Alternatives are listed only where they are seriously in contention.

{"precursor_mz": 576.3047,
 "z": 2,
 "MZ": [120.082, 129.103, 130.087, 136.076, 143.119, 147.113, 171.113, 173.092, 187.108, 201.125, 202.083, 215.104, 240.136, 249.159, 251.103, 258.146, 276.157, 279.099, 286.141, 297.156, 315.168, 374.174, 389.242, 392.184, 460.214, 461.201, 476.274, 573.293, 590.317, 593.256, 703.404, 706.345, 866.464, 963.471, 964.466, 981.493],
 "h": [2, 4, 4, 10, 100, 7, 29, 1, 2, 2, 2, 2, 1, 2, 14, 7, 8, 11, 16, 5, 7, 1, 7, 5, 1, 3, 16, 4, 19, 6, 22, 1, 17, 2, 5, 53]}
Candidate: AVDYLNSLEK - near certain
Mods: none | Monoisotopic mass: 1150.5870 Da | Precursor error: +6.8 ppm | Explained intensity: 95% | Bond coverage: 8 of 9 | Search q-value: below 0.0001 | Stretches of unproven order: A1-V2
Explained peaks: 129.10 = y1-H2O, 130.09 = y1-NH3, 136.08 = imm Y, 143.12 = a2, 147.11 = y1, 171.11 = b2, 187.11 = internal VD-CO, 201.13 = internal SL, 202.08 = internal NS, 215.10 = internal VD, 251.10 = internal DY-CO, 258.15 = a3, 276.16 = y2, 279.10 = internal DY, 286.14 = b3, 297.16 = internal LNS-H2O, 315.17 = internal LNS, 389.24 = y3, 392.18 = internal DYL, 476.27 = y4, 573.29 = y5-NH3, 590.32 = y5, 703.40 = y6, 866.46 = y7, 964.47 = y8-NH3, 981.49 = y8

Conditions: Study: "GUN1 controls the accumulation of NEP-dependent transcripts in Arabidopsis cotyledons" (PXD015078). The material is from Arabidopsis thaliana. Conditions of this sample: strain: Col-0; genotype: wild type; material: seedlings (cotyledons); treatment: lincomycin; time: 6 days after sowing; extract: soluble protein fraction. Enzyme: trypsin. The peptides were measured on Q Exactive.